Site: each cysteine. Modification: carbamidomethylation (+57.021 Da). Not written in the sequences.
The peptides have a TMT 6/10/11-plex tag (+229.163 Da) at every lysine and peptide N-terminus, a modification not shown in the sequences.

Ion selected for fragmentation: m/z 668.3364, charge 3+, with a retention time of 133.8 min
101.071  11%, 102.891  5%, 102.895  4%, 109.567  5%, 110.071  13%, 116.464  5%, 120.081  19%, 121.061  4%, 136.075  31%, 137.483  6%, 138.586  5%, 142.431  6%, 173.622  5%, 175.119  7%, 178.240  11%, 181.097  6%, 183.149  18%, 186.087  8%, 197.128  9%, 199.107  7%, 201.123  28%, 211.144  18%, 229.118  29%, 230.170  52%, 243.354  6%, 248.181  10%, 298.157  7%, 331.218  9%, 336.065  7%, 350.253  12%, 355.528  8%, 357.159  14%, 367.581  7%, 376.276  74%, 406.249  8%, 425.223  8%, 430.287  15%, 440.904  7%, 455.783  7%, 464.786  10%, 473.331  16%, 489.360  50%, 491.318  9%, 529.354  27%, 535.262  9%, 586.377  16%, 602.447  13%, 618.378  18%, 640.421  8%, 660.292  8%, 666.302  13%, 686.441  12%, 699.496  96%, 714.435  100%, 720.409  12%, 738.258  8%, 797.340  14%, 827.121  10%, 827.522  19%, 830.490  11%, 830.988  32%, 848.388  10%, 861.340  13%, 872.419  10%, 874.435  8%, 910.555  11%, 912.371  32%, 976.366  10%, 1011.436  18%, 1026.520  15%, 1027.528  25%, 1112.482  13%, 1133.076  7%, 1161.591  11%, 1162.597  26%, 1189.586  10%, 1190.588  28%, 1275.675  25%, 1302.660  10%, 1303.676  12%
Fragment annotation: 714.435 b5; 230.170 tag ion; 912.371 y8-CH4SO; 136.075 immonium Y; 529.354 b3; 827.522 b6; 1011.436 y9-CH4SO; 586.377 b4; 430.287 b2; 797.340 y7-CH4SO; 666.302 y6-CH4SO; 1112.482 y10-CH4SO; 861.340 y7; 686.441 a5; 910.555 b7-H2O; 101.071 immonium Q; 976.366 y8; 331.218 b1; 175.119 y1
What it could be: {"TVVGQITVDMM(ox)YGGMR": "40%", "TVVGQITVDMMYGGM(ox)R": "30%", "TVVGQITVDM(ox)MYGGMR": "30%"}
Protein match: Citrate synthase (CS, A0ABI7ZYG6) | Species: Felis catus | Precursor neutral mass: 2001.987 Da

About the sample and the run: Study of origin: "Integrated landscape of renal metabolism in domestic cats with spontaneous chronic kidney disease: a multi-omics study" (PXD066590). The sample comes from Felis catus. The sample: material: kidney medulla. Cleavage enzyme: trypsin. Instrument | Orbitrap Fusion Lumos.